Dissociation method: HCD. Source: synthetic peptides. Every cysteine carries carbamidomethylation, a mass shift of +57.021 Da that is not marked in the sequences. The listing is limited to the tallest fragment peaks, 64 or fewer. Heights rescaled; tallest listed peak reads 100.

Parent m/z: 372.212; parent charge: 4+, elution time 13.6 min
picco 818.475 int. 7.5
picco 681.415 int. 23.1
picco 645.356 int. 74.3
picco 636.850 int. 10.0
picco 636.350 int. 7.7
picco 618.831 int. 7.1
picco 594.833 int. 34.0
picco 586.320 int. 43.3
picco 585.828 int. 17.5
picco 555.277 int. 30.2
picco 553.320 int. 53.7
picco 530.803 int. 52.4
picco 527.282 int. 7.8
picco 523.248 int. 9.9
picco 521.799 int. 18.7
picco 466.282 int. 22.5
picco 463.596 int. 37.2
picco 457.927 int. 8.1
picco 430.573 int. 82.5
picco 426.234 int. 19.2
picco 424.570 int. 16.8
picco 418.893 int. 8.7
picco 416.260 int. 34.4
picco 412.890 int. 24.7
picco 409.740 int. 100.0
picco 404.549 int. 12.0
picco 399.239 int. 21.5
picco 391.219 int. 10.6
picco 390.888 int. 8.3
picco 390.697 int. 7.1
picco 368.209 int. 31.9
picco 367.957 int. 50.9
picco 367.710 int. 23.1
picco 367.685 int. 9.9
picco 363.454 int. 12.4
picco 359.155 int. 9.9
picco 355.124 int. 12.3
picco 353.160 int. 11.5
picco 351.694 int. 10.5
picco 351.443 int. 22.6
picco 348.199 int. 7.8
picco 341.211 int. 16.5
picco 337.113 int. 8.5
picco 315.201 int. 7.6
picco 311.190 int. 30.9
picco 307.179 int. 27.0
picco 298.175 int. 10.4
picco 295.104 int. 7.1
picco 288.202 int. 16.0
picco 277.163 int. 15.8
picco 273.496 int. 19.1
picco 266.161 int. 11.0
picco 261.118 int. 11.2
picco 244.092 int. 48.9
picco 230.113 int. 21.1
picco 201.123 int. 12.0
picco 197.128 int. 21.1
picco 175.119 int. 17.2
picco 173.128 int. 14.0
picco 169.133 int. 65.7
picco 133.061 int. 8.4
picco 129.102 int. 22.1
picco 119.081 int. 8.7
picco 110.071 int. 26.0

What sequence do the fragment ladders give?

Precursor m/z 372.212 at 4+ works out to 1484.819 Da neutral mass.

y ions read from the C-terminal end; the starting point is water plus a proton (19.018):
y1 175.119: +156.101 = R
y2 288.202: +113.083 = L/I
y3 416.260: +128.058 = Q
y4 553.320: +137.060 = H
y5 681.415: +128.095 = K
y6 818.475: +137.060 = H
End of the y ladder to MH+: 667.35 = a stretch that the mass alone does not identify

Take a proton (1.007) as the start and read the b series from the N-terminus:
b2 197.128: +196.121 = a gap that could be P + V
b3 298.175: +101.047 = T
b4 426.234: +128.059 = Q
b5 555.277: +129.043 = E

From b 555.277, y 818.475 and the neutral mass: 113.08 = L/I

These singly charged ions give only part of the sequence: (196.121 Da)TQELHKHQLR. Leu and Ile weigh the same, so both are written L.

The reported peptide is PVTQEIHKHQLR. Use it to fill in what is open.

The gap of 196.121 is PV, calculated 196.121.
The whole peptide comes to 1484.821 Da, against 1484.819 measured.

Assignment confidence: 0.99
Annotated peaks:
imm. H 110.07
a2 169.13
int VT-CO 173.13
y1 175.12
b2 197.13
int VT 201.12
int TQ 230.11
int HK 266.16
y6^3+ 273.50
y4^2+ 277.16
y2 288.20
b3 298.18
y7^3+ 311.19
y5^2+ 341.21
int TQE 359.16
p-H2O^4+ 367.71
p-NH3^4+ 367.96
p-NH3^4+ isotope 368.21
y3-NH3 399.24
y6^2+ 409.74
y3 416.26
b4 426.23
y10^3+ 430.57
y11^3+ 463.60
y7^2+ 466.28
y8-H2O^2+ 521.80
a5 527.28
y8^2+ 530.80
y4 553.32
b5 555.28
y9-H2O^2+ 585.83
y9-NH3^2+ 586.32
y9^2+ 594.83
y10-H2O^2+ 636.35
y10-H2O^2+ isotope 636.85
y10^2+ 645.36
y5 681.42
y6 818.48